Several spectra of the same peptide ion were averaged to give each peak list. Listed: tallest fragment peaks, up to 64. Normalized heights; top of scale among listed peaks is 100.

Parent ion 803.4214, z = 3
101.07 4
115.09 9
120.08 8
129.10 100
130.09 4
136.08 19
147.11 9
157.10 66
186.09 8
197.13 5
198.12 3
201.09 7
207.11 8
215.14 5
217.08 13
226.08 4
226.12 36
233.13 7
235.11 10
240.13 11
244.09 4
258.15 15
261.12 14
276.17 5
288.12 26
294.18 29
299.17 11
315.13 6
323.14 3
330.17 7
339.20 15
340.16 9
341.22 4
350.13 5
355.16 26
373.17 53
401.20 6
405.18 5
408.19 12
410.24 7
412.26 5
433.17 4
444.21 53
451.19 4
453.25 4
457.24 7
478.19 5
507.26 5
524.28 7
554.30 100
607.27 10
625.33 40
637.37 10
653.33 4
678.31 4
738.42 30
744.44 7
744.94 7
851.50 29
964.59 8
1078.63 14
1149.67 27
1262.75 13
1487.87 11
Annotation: 147.11 = y1, 294.18 = y2, 457.24 = y3, 554.30 = y4, 625.33 = y5, 738.42 = y6, 851.50 = y7, 964.59 = y8, 1078.63 = y9, 1149.67 = y10, 1262.75 = y11, 1487.87 = y13, 744.44 = y13++, 157.10 = b1, 258.15 = b2, 373.17 = b3, 444.21 = b4, 607.27 = b5, 678.31 = b6, 130.09 = y1-NH3, 276.17 = y2-H2O, 240.13 = b2-H2O, 355.16 = b3-H2O, 129.10 = a1, 186.09 = int(AN), 198.12 = int(PQ-CO), 201.09 = int(AE), 207.11 = int(AY-CO), 217.08 = int(TD), 226.08 = int(EN-H2O), 226.12 = int(PQ), 233.13 = int(PY-CO), 235.11 = int(AY), 244.09 = int(EN), 261.12 = int(PY), 288.12 = int(TDA), 299.17 = int(IAN), 315.13 = int(AEN), 339.20 = int(PQI), 340.16 = int(NPQ), 341.22 = int(NLL), 350.13 = int(DAY), 408.19 = int(PYF), 410.24 = int(PQIA), 412.26 = int(IANL), 451.19 = int(TDAY), 453.25 = int(NPQI), 478.19 = int(YAEN), 524.28 = int(PQIAN), 637.37 = int(PQIANL), 101.07 = Imm-Q, 120.08 = Imm-F, 136.08 = Imm-Y, 744.94 = y13++ iso1
Ranking:
1. [Carbamyl]-ITDAYAENPQIANLLLAPYFK [0.99]
Elemental formula: C112H170N26O33; Intensity explained: 95%; Bonds covered: 18 of 20; Residues the ladder does not order: E7-N8, P9-Q10

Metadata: organism=Escherichia coli. The fragments were produced by HCD.